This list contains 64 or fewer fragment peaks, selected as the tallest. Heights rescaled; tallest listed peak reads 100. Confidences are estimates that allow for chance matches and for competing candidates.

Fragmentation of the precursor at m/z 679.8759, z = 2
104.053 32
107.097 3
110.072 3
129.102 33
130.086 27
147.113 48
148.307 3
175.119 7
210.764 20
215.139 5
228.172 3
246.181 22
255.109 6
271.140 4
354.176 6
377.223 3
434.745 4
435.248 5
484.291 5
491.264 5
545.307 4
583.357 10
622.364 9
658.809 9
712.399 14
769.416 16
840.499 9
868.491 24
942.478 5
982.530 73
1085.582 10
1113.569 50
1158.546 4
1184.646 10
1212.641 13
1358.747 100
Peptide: DRVLVEGVNMVK
Confidence in the match: 0.99
Mods: none
Elemental formula: C58H103N17O18S
Bond coverage: 9 of 11
Protein match: Large ribosomal subunit protein uL24 (rplX, P0CI78)
Measured neutral mass: 1357.737 Da
Peak assignments:
* 147.113 = y1
* 246.181 = y2
* 377.223 = y3
* 491.264 = y4
* 622.364 = y11++
* 484.291 = b4
* 583.357 = b5
* 712.399 = b6
* 769.416 = b7
* 868.491 = b8
* 434.745 = b8++
* 982.530 = b9
* 1113.569 = b10
* 1212.641 = b11
* 129.102 = y1-H2O
* 130.086 = y1-NH3
* 228.172 = y2-H2O
* 255.109 = b2-NH3
* 354.176 = b3-NH3
* 840.499 = a8
* 1085.582 = a10
* 1184.646 = a11
* 1358.747 = p
* 271.140 = int(GVN)
* 104.053 = M immonium

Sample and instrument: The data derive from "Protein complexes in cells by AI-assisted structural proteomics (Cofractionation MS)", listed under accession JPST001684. Sampled organism(s): Bacillus subtilis subsp. subtilis str. 168. Experimental condition: strain: 168. The digest was prepared with trypsin. The instrument used was Q Exactive.